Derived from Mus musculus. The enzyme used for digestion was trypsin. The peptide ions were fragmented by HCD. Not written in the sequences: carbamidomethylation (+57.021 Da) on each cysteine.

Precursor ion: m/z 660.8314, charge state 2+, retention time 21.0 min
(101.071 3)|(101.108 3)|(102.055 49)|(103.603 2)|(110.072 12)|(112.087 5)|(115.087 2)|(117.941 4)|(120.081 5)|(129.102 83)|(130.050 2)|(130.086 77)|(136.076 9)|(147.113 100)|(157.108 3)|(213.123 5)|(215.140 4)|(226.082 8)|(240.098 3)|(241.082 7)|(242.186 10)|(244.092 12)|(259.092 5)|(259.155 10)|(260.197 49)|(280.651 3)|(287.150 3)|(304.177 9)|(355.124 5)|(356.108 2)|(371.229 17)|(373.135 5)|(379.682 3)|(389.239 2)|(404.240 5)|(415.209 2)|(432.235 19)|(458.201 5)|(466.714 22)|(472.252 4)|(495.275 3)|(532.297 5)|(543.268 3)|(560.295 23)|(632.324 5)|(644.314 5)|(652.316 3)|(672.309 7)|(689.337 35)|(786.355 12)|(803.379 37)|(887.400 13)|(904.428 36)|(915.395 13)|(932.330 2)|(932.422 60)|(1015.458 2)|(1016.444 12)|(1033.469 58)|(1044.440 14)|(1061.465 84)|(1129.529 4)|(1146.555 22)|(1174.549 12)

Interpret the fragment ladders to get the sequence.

The neutral mass is 1319.648 Da for the 2+ precursor at m/z 660.8314.

The y ladder begins at 19.018 (water plus a proton) and is read from the C-terminus:
y1 147.113: +128.095 = K
y2 260.197: +113.084 = L/I
y3 389.239: +129.042 = E
y5 632.324: +243.085 = possibly D + Q, or E + N, or G + W
MH+ minus the last y ion: 688.33 = unidentified residues

b ladder as read from the N-terminus, with a proton (1.007) as the base:
b2 304.177: +303.170 = possibly F + R
b3 432.235: +128.058 = Q
b4 560.295: +128.060 = Q
b5 689.337: +129.042 = E
b6 803.379: +114.042 = N
b7 932.422: +129.043 = E
b8 1061.465: +129.043 = E
b9 1174.549: +113.084 = L/I
What remains between the final b ion and the whole peptide (MH+, less water)? 128.10 = K

Putting the steps together: <303.170>QQENEELK. This is not a full sequence. Any L could be I.

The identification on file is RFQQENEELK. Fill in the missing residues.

Gap 303.170 -> RF (303.170)
Whole peptide: calculated 1319.647 Da, measured 1319.648.

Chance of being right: 99%
Ion assignments: immonium Q at 101.071 | immonium K at 101.108 | immonium E at 102.055 | immonium R-NH3 at 112.087 | immonium F at 120.081 | y1-H2O at 129.102 | y1-NH3 at 130.086 | y1 at 147.113 | int. EN-H2O at 226.082 | int. EE-H2O at 241.082 | y2-H2O at 242.186 | int. EN at 244.092 | int. EE at 259.092 | y2 at 260.197 | b2-NH3 at 287.150 | b2 at 304.177 | int. ENE-H2O at 355.124 | y3-H2O at 371.229 | int. ENE at 373.135 | y3 at 389.239 | a3 at 404.240 | b3-NH3 at 415.209 | b3 at 432.235 | b7-NH3++ at 458.201 | b7++ at 466.714 | a4 at 532.297 | b4-NH3 at 543.268 | b4 at 560.295 | y5 at 632.324 | parent-NH3++ at 652.316 | b5-NH3 at 672.309 | b5 at 689.337 | b6-NH3 at 786.355 | b6 at 803.379 | a7 at 904.428 | b7-NH3 at 915.395 | b7 at 932.422 | a8 at 1033.469 | b8-NH3 at 1044.440 | b8 at 1061.465 | a9 at 1146.555 | b9 at 1174.549